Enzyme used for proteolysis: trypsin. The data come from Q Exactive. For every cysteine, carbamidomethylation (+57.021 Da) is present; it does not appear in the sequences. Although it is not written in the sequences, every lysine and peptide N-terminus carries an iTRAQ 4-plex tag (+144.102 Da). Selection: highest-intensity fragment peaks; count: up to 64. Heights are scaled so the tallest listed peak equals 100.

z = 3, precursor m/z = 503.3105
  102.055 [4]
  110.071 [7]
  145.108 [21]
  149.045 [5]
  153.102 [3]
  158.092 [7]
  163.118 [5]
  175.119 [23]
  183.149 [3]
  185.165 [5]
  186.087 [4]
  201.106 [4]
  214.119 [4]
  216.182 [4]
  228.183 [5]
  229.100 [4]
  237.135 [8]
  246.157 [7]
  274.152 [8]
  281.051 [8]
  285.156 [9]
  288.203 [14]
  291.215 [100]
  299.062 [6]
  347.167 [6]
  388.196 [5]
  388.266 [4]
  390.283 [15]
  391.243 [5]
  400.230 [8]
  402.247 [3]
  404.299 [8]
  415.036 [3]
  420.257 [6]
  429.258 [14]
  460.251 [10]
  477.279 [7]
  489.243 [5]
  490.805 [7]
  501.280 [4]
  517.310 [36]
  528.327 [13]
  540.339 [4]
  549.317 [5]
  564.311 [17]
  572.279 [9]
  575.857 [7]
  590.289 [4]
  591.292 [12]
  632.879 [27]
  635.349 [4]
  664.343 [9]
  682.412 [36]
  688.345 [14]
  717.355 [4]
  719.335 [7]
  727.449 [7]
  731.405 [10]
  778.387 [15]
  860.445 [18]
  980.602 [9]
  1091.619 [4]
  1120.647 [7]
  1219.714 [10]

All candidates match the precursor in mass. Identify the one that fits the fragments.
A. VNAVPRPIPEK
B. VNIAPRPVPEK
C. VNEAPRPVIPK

Final answer: A, VNAVPRPIPEK. Match counts for b and y ions: 12 for A, 5 for B and 5 for C.

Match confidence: near certain, 99%
Identified fragments: imm E = 102.055 | cleaved tag = 145.108 | a1+ = 216.182 | int. NAV = 285.156 | y1+ = 291.215 | b6++ = 391.243 | y2-H2O+ = 402.247 | y2+ = 420.257 | b3+ = 429.258 | y7++ = 490.805 | y3+ = 517.310 | b4+ = 528.327 | y8++ = 540.339 | y9++ = 575.857 | y10++ = 632.879 | y5+ = 727.449 | y7+ = 980.602